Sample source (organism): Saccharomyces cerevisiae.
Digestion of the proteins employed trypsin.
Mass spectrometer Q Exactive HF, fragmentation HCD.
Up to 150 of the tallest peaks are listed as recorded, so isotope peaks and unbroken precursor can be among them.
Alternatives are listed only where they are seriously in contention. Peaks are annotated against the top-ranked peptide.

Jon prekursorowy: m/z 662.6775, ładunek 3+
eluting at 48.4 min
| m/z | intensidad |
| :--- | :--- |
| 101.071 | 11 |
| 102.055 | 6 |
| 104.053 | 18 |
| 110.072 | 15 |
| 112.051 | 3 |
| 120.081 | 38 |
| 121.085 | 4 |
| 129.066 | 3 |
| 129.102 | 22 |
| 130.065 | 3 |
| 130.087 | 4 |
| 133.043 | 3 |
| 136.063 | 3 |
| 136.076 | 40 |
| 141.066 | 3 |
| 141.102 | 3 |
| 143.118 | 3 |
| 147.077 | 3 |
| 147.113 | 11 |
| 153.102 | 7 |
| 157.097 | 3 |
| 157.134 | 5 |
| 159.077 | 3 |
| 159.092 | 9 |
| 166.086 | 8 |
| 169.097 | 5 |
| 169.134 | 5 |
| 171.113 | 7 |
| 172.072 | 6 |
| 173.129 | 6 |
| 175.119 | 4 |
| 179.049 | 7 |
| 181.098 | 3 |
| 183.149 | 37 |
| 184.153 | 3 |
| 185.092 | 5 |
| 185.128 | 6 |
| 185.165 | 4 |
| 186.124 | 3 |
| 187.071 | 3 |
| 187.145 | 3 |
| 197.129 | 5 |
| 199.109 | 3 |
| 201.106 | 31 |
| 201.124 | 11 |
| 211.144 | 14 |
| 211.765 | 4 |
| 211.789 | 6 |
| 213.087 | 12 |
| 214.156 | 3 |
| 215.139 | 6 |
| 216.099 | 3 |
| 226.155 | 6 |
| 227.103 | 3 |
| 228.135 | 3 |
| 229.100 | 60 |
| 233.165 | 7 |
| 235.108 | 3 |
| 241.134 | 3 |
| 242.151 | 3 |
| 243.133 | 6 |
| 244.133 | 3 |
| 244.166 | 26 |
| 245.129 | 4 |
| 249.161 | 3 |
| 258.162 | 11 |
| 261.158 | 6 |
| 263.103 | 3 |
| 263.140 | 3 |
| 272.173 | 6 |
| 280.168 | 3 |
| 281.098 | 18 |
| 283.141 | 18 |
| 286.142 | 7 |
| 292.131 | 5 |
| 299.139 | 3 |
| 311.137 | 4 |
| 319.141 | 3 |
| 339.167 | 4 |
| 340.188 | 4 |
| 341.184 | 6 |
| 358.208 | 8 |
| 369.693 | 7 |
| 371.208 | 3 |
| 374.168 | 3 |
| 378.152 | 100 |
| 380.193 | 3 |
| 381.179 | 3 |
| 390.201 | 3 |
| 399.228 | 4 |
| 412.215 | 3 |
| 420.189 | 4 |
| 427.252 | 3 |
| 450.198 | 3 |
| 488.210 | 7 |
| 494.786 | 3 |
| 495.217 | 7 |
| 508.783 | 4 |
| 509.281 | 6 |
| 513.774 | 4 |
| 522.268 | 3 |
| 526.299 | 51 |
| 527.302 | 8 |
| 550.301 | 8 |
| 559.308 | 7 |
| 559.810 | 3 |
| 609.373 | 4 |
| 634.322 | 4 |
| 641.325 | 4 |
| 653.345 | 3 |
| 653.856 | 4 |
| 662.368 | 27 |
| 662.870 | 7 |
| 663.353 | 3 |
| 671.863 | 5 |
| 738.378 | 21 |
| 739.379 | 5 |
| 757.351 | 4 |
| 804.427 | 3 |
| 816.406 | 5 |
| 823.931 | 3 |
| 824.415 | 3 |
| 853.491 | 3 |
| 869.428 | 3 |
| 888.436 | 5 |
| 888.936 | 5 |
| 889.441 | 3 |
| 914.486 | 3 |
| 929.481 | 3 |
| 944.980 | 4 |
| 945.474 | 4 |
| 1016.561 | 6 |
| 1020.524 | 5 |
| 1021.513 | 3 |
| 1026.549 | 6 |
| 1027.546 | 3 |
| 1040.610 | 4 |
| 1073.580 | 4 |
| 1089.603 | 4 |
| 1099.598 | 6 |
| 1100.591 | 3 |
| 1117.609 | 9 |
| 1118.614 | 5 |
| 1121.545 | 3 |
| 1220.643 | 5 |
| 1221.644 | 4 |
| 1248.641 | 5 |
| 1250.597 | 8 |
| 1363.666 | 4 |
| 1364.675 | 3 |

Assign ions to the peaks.
y1 = 147.113 | y2 = 244.166 | y3 = 358.208 | y5 = 526.299 | y6 = 641.325 | y7 = 738.378 | y7++ = 369.693 | y15++ = 888.436 | y16++ = 944.980 | b2 = 211.144 | b3 = 340.188 | b5 = 609.373 | b7 = 853.491 | b7++ = 427.252 | b8 = 1016.561 | b8++ = 508.783 | b9 = 1117.609 | b9++ = 559.308 | b10 = 1248.641 | y1-H2O = 129.102 | y1-NH3 = 130.087 | y2-H2O = 226.155 | y3-NH3 = 341.184 | y4-NH3 = 412.215 | b9-H2O = 1099.598 | b9-H2O++ = 550.301 | a2 = 183.149 | a9 = 1089.603 | a10 = 1220.643 | int PAN = 283.141 | int PANP = 380.193 | int PDPA = 381.179 | int PDPAN = 495.217 | Imm-E = 102.055 | Imm-M = 104.053 | Imm-F = 120.081 | Imm-Y = 136.076 | Imm-F M+1 = 121.085 | a2 M+1 = 184.153 | y5 M+1 = 527.302 | b9++ M+1 = 559.810 | y7 M+1 = 739.379 | y15++ M+1 = 888.936 | y15++ M+2 = 889.441 | y16++ M+1 = 945.474 | b9 M+1 = 1118.614 | a10 M+1 = 1221.644

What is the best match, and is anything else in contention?
PLEIRPFYTMPDPANPK
Reliability: firm, 99%
Other contenders: none close

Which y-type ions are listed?
y1, y2, y3, y5, y6, y7, y15 and y16.

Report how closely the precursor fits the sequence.
The computed m/z is 662.6766; the error is therefore +1.3 ppm.